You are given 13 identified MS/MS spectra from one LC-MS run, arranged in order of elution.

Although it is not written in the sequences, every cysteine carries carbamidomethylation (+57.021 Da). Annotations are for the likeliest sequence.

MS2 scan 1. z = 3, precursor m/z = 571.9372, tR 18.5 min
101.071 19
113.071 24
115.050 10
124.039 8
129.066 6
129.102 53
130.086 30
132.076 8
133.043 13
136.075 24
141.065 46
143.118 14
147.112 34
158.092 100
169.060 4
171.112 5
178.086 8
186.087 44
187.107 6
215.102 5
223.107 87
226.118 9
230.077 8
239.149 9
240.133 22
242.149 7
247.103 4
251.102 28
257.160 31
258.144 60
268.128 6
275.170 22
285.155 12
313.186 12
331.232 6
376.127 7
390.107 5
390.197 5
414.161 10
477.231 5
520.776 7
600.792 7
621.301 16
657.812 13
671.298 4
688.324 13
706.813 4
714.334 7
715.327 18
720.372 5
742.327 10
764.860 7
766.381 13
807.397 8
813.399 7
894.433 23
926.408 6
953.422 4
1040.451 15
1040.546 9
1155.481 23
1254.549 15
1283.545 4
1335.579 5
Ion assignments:
m/z 147.112: y1 +K
m/z 275.170: y2 +Q
m/z 390.197: y3 +D
m/z 477.231: y4 +S
m/z 688.324: y6 +PN
m/z 1040.546: y9 +PRV
m/z 520.776: y9²⁺
m/z 600.792: y10²⁺ +C
m/z 657.812: y11²⁺ +N
m/z 715.327: y12²⁺ +D
m/z 764.860: y13²⁺ +V
m/z 186.087: b2 +NA
m/z 285.155: b3 +V
m/z 129.102: y1-H2O
m/z 130.086: y1-NH3
m/z 258.144: y2-NH3
m/z 671.298: y6-NH3
m/z 706.813: y12-NH3²⁺
m/z 169.060: b2-NH3
m/z 268.128: b3-NH3
m/z 158.092: a2
m/z 257.160: a3
m/z 143.118: int AV-CO
m/z 171.112: int AV
m/z 187.107: int VD-CO
m/z 215.102: int VD
m/z 230.077: int DN
m/z 390.107: int DNC
m/z 414.161: int PNSD
m/z 101.071: Q immonium
m/z 133.043: C(cam) immonium
Peptide matches:
- NAVDNCPRVPNSDQK - 0.99
Molecular formula: C68H112N24O26S
Mass error: -0.2 ppm
Order not fixed by the main ion series: N1-A2, P7-V9, P10-N11
Another precursor seems to contribute: SYSSVSCQVK, charge 2, m/z 572.77; its peaks: b2 251.102, y5 621.301, y6 720.372, y7 807.397, y8 894.433

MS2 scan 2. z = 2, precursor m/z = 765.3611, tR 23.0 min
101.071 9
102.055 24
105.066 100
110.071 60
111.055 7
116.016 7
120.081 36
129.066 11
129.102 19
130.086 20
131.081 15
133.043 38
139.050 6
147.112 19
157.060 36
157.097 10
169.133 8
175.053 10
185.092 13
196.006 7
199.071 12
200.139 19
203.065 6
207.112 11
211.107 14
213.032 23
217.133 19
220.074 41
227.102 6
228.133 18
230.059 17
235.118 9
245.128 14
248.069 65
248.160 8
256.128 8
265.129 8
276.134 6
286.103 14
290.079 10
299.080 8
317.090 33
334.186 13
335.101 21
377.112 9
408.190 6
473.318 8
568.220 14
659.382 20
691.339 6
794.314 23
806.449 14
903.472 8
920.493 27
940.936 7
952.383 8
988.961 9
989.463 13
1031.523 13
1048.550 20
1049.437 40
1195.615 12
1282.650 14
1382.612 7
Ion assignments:
m/z 147.112: y1 +K
m/z 473.318: y4 +RAV
m/z 659.382: y6 +GE
m/z 806.449: y7 +F
m/z 920.493: y8 +N
m/z 1048.550: y9 +Q
m/z 1195.615: y10 +F
m/z 1282.650: y11 +S
m/z 248.069: b2 +CS
m/z 335.101: b3 +S
m/z 129.102: y1-H2O
m/z 130.086: y1-NH3
m/z 903.472: y8-NH3
m/z 1031.523: y9-NH3
m/z 230.059: b2-H2O
m/z 317.090: b3-H2O
m/z 133.043: a1
m/z 220.074: a2
m/z 101.071: Q immonium
m/z 102.055: E immonium
m/z 120.081: F immonium
Peptide matches:
- CSSFQNFGERAVK - 0.99
Molecular formula: C65H100N20O21S
Mass error: -1.1 ppm
Order not fixed by the main ion series: C1-S2, G8-E9, R10-V12
Another precursor seems to contribute: SCESDSPFPVHPGTPECCTK, charge 3, m/z 764.65; its peaks: y2 248.160, b3 377.112, y3 408.190, y4 568.220, y6 794.314, y8 952.383, y9 1049.437, y12 1382.612

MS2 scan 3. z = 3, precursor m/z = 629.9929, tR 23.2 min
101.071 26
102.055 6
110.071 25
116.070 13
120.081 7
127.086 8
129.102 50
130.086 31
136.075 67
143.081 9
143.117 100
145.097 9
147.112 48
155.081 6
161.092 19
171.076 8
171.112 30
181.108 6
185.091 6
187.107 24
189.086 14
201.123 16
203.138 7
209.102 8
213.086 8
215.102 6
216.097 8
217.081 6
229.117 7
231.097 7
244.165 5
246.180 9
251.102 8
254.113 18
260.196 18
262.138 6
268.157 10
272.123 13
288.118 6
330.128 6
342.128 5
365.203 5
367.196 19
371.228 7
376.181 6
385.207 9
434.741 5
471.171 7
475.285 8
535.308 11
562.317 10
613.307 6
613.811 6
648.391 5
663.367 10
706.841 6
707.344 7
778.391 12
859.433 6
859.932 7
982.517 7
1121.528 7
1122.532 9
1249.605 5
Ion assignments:
m/z 147.112: y1 +K
m/z 260.196: y2 +L
m/z 475.285: y4 +SQ
m/z 562.317: y5 +S
m/z 663.367: y6 +T
m/z 778.391: y7 +D
m/z 859.433: y15²⁺
m/z 171.112: b2 +GI
m/z 535.308: b5 +AHR
m/z 268.157: b5²⁺
m/z 648.391: b6 +I
m/z 434.741: b8²⁺ +YG
m/z 982.517: b9 +N
m/z 613.307: b11²⁺ +QD
m/z 707.344: b13²⁺ +TS
m/z 129.102: y1-H2O
m/z 130.086: y1-NH3
m/z 371.228: y3-NH3
m/z 143.117: a2
m/z 161.092: int TS-CO
m/z 171.076: int TS-H2O
m/z 181.108: int AH-CO
m/z 189.086: int TS
m/z 209.102: int AH
m/z 216.097: int SQ
m/z 217.081: int DT
m/z 365.203: int AHR
m/z 101.071: Q immonium
m/z 110.071: H immonium
m/z 136.075: Y immonium
m/z 613.811: b11²⁺ 13C
m/z 859.932: y15²⁺ 13C
Peptide matches:
- GIAHRIYGNQDTSSQLK - 0.99
Molecular formula: C80H130N26O27
Mass error: -1.6 ppm
Order not fixed by the main ion series: G1-I2, A3-R5, Y7-G8, S14-Q15

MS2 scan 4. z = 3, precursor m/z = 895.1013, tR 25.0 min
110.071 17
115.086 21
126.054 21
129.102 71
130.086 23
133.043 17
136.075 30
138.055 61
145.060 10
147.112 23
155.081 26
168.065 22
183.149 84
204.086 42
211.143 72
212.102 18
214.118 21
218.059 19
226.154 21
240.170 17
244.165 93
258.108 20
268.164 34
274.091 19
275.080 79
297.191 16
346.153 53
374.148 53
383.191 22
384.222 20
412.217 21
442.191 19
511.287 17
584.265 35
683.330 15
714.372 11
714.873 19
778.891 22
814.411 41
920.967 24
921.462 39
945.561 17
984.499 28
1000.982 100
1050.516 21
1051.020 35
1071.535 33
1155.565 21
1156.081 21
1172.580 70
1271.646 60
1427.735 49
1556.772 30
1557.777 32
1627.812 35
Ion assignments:
m/z 147.112: y1 +K
m/z 244.165: y2 +P
m/z 984.499: y9
m/z 1071.535: y10 +S
m/z 1172.580: y11 +T
m/z 1271.646: y12 +V
m/z 1427.735: y14 +GV
m/z 714.372: y14²⁺
m/z 1556.772: y15 +E
m/z 778.891: y15²⁺
m/z 1627.812: y16 +A
m/z 814.411: y16²⁺
m/z 920.967: y19²⁺ +GGV
m/z 1000.982: y20²⁺ +C
m/z 1050.516: y21²⁺ +V
m/z 584.265: b7
m/z 683.330: b8 +V
m/z 129.102: y1-H2O
m/z 130.086: y1-NH3
m/z 226.154: y2-H2O
m/z 145.060: a2
m/z 155.081: int GP
m/z 183.149: int PL-CO
m/z 211.143: int PL
m/z 212.102: int NP
m/z 214.118: int GGV
m/z 218.059: int CG
m/z 258.108: int AEG
m/z 268.164: int GPL
m/z 275.080: int CGG
m/z 374.148: int VCGG
m/z 133.043: C(cam) immonium
m/z 921.462: y19²⁺ 13C
m/z 1051.020: y21²⁺ 13C
m/z 1557.777: y15 13C
Peptide matches:
- GDSGGPLVCGGVAEGVVTSGPRVCGNPK - 0.90
Molecular formula: C110H183N35O39S2
Mass error: -1.2 ppm
Order not fixed by the main ion series: G1-L7, G10-V12, G15-V16, G20-N26

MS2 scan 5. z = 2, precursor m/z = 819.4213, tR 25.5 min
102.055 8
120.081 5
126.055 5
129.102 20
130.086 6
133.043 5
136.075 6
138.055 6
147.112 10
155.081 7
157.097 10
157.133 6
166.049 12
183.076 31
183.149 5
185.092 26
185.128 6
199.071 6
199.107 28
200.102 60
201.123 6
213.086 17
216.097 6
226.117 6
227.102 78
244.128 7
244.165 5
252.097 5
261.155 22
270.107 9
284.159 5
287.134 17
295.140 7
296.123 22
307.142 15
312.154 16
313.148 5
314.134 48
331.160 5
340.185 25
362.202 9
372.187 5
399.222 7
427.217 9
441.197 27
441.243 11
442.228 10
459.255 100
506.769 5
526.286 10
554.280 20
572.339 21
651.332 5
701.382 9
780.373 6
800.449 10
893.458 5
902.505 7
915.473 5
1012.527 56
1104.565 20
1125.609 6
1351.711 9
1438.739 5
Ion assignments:
m/z 147.112: y1 +K
m/z 307.142: y2 +C
m/z 185.128: b2 +AI
m/z 902.505: b8
m/z 1104.565: b10 +SD
m/z 129.102: y1-H2O
m/z 130.086: y1-NH3
m/z 157.133: a2
m/z 133.043: C(cam) immonium
m/z 136.075: Y immonium
Peptide matches:
- AILRYGLDSDLNCK - 0.90
Molecular formula: C70H116N20O23S
Mass error: +2.3 ppm
Order not fixed by the main ion series: A1-I2, L3-D8, S9-D10, L11-N12

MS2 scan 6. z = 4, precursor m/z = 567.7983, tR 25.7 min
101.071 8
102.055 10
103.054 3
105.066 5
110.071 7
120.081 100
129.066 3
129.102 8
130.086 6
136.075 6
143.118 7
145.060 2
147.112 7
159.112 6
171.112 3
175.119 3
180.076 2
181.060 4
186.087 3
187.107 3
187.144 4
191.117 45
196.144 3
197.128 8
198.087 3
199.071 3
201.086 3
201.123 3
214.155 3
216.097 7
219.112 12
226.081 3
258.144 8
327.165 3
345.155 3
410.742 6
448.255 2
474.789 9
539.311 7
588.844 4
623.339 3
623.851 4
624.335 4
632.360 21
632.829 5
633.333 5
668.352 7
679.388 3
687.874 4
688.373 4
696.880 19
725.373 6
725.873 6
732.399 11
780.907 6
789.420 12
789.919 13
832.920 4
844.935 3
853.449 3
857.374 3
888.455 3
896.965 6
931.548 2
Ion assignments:
m/z 147.112: y1 +K
m/z 679.388: y5
m/z 474.789: y7²⁺ +LR
m/z 539.311: y8²⁺ +E
m/z 588.844: y9²⁺ +V
m/z 632.360: y10²⁺ +S
m/z 696.880: y11²⁺ +E
m/z 732.399: y12²⁺ +A
m/z 789.420: y13²⁺ +N
m/z 853.449: y14²⁺ +Q
m/z 896.965: y15²⁺ +S
m/z 219.112: b2 +AF
m/z 129.102: y1-H2O
m/z 130.086: y1-NH3
m/z 931.548: y7-NH3
m/z 623.851: y10-NH3²⁺
m/z 687.874: y11-H2O²⁺
m/z 688.373: y11-NH3²⁺
m/z 780.907: y13-NH3²⁺
m/z 844.935: y14-NH3²⁺
m/z 888.455: y15-NH3²⁺
m/z 345.155: b4-H2O
m/z 191.117: a2
m/z 143.118: int GL-CO
m/z 145.060: int SG
m/z 159.112: int SV-CO
m/z 171.112: int GL
m/z 186.087: int NA
m/z 187.107: int SV
m/z 198.087: int SQ-H2O
m/z 201.086: int AE
m/z 201.123: int LS
m/z 216.097: int SQ
m/z 258.144: int SGL
m/z 101.071: Q immonium
m/z 102.055: E immonium
m/z 120.081: F immonium
m/z 789.919: y13²⁺ 13C
Peptide matches:
- AFSGLSQNAESVELRTFQRK - 0.99
Molecular formula: C98H158N30O32
Mass error: -0.8 ppm
Order not fixed by the main ion series: A1-F2, S3-L5, L14-R15, T16-R19

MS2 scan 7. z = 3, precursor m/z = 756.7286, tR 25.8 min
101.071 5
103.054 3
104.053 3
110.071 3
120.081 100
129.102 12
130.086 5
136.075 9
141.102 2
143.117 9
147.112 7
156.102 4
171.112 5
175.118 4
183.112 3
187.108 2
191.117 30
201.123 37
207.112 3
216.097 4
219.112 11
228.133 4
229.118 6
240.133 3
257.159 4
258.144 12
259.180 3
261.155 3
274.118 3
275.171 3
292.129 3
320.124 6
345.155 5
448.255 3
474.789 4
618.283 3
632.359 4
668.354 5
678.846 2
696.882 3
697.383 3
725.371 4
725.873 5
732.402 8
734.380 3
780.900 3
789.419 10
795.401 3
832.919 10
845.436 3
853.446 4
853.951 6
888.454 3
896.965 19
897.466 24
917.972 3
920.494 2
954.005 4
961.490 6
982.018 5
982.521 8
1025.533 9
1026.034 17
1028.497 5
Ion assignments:
m/z 147.112: y1 +K
m/z 474.789: y7²⁺
m/z 632.359: y10²⁺ +SVE
m/z 696.882: y11²⁺ +E
m/z 732.402: y12²⁺ +A
m/z 789.419: y13²⁺ +N
m/z 853.446: y14²⁺ +Q
m/z 896.965: y15²⁺ +S
m/z 982.018: y17²⁺ +GL
m/z 1025.533: y18²⁺ +S
m/z 219.112: b2 +AF
m/z 795.401: b15²⁺
m/z 129.102: y1-H2O
m/z 130.086: y1-NH3
m/z 780.900: y13-NH3²⁺
m/z 888.454: y15-NH3²⁺
m/z 345.155: b4-H2O
m/z 191.117: a2
m/z 143.117: int GL-CO
m/z 171.112: int GL
m/z 183.112: int LS-H2O
m/z 187.108: int SV
m/z 201.123: int LS
m/z 216.097: int SQ
m/z 229.118: int VE
m/z 240.133: int SGL-H2O
m/z 258.144: int SGL
m/z 274.118: int FSG-H2O
m/z 292.129: int FSG
m/z 101.071: Q immonium
m/z 120.081: F immonium
m/z 697.383: y11²⁺ 13C
m/z 853.951: y14²⁺ 13C
m/z 897.466: y15²⁺ 13C
m/z 982.521: y17²⁺ 13C
m/z 1026.034: y18²⁺ 13C
Peptide matches:
- AFSGLSQNAESVELRTFQRK - 0.95
Molecular formula: C98H158N30O32
Mass error: -0.8 ppm
Order not fixed by the main ion series: A1-F2, G4-L5, S11-E13, L14-R15, T16-R19

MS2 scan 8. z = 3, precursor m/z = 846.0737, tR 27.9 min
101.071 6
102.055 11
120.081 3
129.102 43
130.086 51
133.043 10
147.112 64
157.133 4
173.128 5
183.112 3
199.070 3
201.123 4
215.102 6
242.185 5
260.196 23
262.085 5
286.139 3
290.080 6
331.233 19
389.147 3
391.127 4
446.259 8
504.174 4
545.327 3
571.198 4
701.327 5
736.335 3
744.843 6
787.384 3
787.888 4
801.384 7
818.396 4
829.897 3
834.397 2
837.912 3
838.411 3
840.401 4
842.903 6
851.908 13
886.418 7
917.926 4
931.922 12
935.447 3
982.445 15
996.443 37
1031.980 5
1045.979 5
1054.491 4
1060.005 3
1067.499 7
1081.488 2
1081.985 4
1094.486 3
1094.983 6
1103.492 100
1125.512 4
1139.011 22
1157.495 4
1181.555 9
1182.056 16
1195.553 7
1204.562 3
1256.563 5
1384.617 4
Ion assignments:
m/z 147.112: y1 +K
m/z 260.196: y2 +L
m/z 331.233: y3 +A
m/z 446.259: y4 +D
m/z 545.327: y5 +V
m/z 834.397: y7 +CE
m/z 935.447: y8 +T
m/z 571.198: b5
m/z 701.327: b11²⁺
m/z 744.843: b12²⁺ +S
m/z 801.384: b13²⁺ +L
m/z 851.908: b14²⁺ +T
m/z 931.922: b15²⁺ +C
m/z 996.443: b16²⁺ +E
m/z 1045.979: b17²⁺ +V
m/z 1103.492: b18²⁺ +D
m/z 1139.011: b19²⁺ +A
m/z 1195.553: b20²⁺ +L
m/z 129.102: y1-H2O
m/z 130.086: y1-NH3
m/z 242.185: y2-H2O
m/z 1157.495: b9-NH3
m/z 1256.563: b10-NH3
m/z 1384.617: b11-NH3
m/z 736.335: b12-NH3²⁺
m/z 842.903: b14-H2O²⁺
m/z 1094.486: b18-H2O²⁺
m/z 1094.983: b18-NH3²⁺
m/z 840.401: prec-NH3³⁺
m/z 173.128: int SL-CO
m/z 183.112: int SL-H2O
m/z 201.123: int SL
m/z 215.102: int VD
m/z 262.085: int TC
m/z 286.139: int VDA
m/z 290.080: int CE
m/z 389.147: int CEV
m/z 391.127: int TCE
m/z 504.174: int CEVD
m/z 101.071: Q immonium
m/z 102.055: E immonium
m/z 133.043: C(cam) immonium
Peptide matches:
- (pyro)-QESNEYRRQVQSLTCEVDALK - 0.99
Molecular formula: C105H170N32O39S
Mass error: -1.2 ppm
Order not fixed by the main ion series: Q1-E5, Y6-Q11

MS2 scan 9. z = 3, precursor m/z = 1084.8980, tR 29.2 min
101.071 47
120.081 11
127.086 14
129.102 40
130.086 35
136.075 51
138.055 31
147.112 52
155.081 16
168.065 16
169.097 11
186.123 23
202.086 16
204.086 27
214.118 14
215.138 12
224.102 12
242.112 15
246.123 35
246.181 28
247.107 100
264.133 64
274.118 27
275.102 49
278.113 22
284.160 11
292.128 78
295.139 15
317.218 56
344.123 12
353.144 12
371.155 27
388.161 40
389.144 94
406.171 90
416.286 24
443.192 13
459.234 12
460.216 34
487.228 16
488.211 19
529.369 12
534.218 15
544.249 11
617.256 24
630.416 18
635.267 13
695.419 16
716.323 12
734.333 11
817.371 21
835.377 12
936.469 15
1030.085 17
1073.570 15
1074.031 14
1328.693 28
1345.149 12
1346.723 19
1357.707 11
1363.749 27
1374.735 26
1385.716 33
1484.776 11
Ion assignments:
m/z 147.112: y1 +K
m/z 246.181: y2 +V
m/z 317.218: y3 +A
m/z 416.286: y4 +V
m/z 529.369: y5 +L
m/z 630.416: y6 +T
m/z 1363.749: y13
m/z 1374.735: y26²⁺
m/z 292.128: b2 +QY
m/z 406.171: b3 +N
m/z 129.102: y1-H2O
m/z 130.086: y1-NH3
m/z 1346.723: y13-NH3
m/z 274.118: b2-H2O
m/z 275.102: b2-NH3
m/z 388.161: b3-H2O
m/z 389.144: b3-NH3
m/z 487.228: b4-H2O
m/z 488.211: b4-NH3
m/z 544.249: b5-H2O
m/z 936.469: b17-H2O²⁺
m/z 101.071: a1
m/z 264.133: a2
m/z 127.086: int GP-CO
m/z 155.081: int GP
m/z 186.123: int NV-CO
m/z 214.118: int NV
m/z 215.138: int TL
m/z 224.102: int GPS-H2O
m/z 242.112: int GPS
m/z 278.113: int YN
m/z 371.155: int PGSE
m/z 534.218: int PGSEY
m/z 635.267: int PGSEYT
m/z 695.419: int PLRSLQ
m/z 136.075: Y immonium
Peptide matches:
- QYNVGPSASQYPLRSLQPGSEYTVTLVAVK - 0.90
Molecular formula: C146H230N38O46
Mass error: -3.2 ppm
Order not fixed by the main ion series: Q1-Y2, G5-Q17, P18-V24

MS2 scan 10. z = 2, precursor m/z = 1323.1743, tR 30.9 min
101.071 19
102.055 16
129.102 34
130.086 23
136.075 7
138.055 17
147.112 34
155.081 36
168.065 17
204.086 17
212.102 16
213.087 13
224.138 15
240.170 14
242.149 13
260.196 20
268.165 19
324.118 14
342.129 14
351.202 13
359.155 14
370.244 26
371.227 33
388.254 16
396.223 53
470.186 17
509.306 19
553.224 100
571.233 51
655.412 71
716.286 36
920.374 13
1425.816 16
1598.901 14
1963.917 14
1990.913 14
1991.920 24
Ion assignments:
m/z 147.112: y1 +K
m/z 260.196: y2 +L
m/z 388.254: y3 +Q
m/z 655.412: y6 +PGI
m/z 1425.816: y13
m/z 213.087: b2 +(pyro)-QT
m/z 342.129: b3 +E
m/z 470.186: b4 +Q
m/z 571.233: b5 +T
m/z 920.374: b7 +YW
m/z 1990.913: b17
m/z 129.102: y1-H2O
m/z 130.086: y1-NH3
m/z 370.244: y3-H2O
m/z 371.227: y3-NH3
m/z 324.118: b3-H2O
m/z 553.224: b5-H2O
m/z 716.286: b6-H2O
m/z 155.081: int PG
m/z 242.149: int IQ
m/z 268.165: int PGI
m/z 359.155: int TEQ
m/z 396.223: int PGIQ
m/z 509.306: int PGIQL
m/z 101.071: Q immonium
m/z 102.055: E immonium
m/z 136.075: Y immonium
m/z 1991.920: b17 13C
Peptide matches:
- (pyro)-QTEQTYWQATPFRAVAEPGIQLK - 0.90
Molecular formula: C121H181N31O36
Mass error: +2.1 ppm
Order not fixed by the main ion series: Q1-T2, Y6-W7, Q8-T10, P11-E17, P18-I20

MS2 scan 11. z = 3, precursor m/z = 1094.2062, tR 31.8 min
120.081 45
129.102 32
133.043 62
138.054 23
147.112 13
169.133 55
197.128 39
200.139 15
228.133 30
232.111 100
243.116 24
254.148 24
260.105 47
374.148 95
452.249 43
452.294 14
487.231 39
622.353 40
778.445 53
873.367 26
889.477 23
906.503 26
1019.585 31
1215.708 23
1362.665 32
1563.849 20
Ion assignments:
m/z 147.112: y1 +K
m/z 452.249: y4 +SFA
m/z 622.353: y6 +GI
m/z 778.445: y8 +GV
m/z 906.503: y9 +Q
m/z 1019.585: y10 +L
m/z 1215.708: y12 +PV
m/z 1563.849: y16
m/z 260.105: b2 +CV
m/z 374.148: b3 +N
m/z 487.231: b4 +L
m/z 129.102: y1-H2O
m/z 200.139: y2-H2O
m/z 889.477: y9-NH3
m/z 133.043: a1
m/z 232.111: a2
m/z 169.133: int PV-CO
m/z 197.128: int PV
m/z 228.133: int NL
m/z 254.148: int PVG
m/z 120.081: F immonium
Peptide matches:
- CVNLAPGFRCDACPVGFSGPVLQGVGISFAK - 0.90
Molecular formula: C145H226N40O41S3
Mass error: -0.7 ppm
Order not fixed by the main ion series: C1-V2, A5-V15, G16-G19, P20-V21, G24-V25, G26-I27, S28-A30

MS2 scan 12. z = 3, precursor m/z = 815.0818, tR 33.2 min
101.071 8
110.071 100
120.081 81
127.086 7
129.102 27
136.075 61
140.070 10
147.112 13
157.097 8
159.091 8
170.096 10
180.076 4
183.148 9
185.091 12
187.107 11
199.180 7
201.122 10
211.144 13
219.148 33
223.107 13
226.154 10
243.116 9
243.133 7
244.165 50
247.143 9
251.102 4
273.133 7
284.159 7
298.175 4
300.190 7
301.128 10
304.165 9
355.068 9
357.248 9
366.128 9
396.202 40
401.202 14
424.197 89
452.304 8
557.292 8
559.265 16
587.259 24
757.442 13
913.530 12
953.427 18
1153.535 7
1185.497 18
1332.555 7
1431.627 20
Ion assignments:
m/z 147.112: y1 +K
m/z 244.165: y2 +P
m/z 357.248: y3 +I
m/z 300.190: y5²⁺ +LE
m/z 757.442: y7 +SA
m/z 913.530: y9 +GV
m/z 247.143: b2 +VF
m/z 304.165: b3 +G
m/z 953.427: b8
m/z 1153.535: b10 +LS
m/z 1431.627: b12 +YD
m/z 129.102: y1-H2O
m/z 226.154: y2-H2O
m/z 219.148: a2
m/z 366.128: int SYD
m/z 401.202: int SALE
m/z 120.081: F immonium
m/z 136.075: Y immonium
Peptide matches:
- VFGFCRADLSYDVGVSALEIPK - 0.99
Molecular formula: C111H171N27O33S
Mass error: -0.7 ppm
Order not fixed by the main ion series: V1-F2, F4-D8, L9-S10, Y11-D12, G14-V15, S16-A17, L18-E19

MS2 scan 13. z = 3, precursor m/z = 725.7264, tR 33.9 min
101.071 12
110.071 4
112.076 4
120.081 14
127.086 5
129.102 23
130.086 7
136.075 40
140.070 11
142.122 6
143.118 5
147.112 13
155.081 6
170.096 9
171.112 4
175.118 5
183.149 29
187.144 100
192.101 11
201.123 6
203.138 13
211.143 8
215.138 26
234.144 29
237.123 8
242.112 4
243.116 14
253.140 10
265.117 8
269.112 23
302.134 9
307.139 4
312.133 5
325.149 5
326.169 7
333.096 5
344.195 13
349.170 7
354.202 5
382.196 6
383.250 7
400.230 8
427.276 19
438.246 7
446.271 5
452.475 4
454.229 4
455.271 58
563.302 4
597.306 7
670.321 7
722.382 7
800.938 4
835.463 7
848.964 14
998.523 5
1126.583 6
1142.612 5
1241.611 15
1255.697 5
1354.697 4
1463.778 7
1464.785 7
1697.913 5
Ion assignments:
m/z 147.112: y1 +K
m/z 234.144: y2 +S
m/z 349.170: y3 +D
m/z 563.302: y5 +TL
m/z 1142.612: y9
m/z 1255.697: y10 +L
m/z 848.964: y15²⁺
m/z 215.138: b2 +TI
m/z 129.102: y1-H2O
m/z 130.086: y1-NH3
m/z 187.144: a2
m/z 242.112: int PGS
m/z 120.081: F immonium
m/z 136.075: Y immonium
Peptide matches:
- TIYTPGSTVLYRIFTLDSK - 0.90
Molecular formula: C101H159N23O30
Mass error: -2.3 ppm
Order not fixed by the main ion series: T1-I2, Y3-T4, P5-V9, Y11-F14, T15-L16

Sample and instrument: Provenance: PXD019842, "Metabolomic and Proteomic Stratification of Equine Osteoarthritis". The material is from Equus caballus. Synovial fluid treated with hyaluronidase and filtered; native or ProteoMiner-depleted; trypsin (plus Lys-C for depleted) digestion; nanoLC Q Exactive, 60, 90 or 120 min gradients. Sample details: material: synovial fluid; extract: ProteoMiner depleted. Proteins were subjected to digestion with trypsin. Acquisition was done on Q Exactive.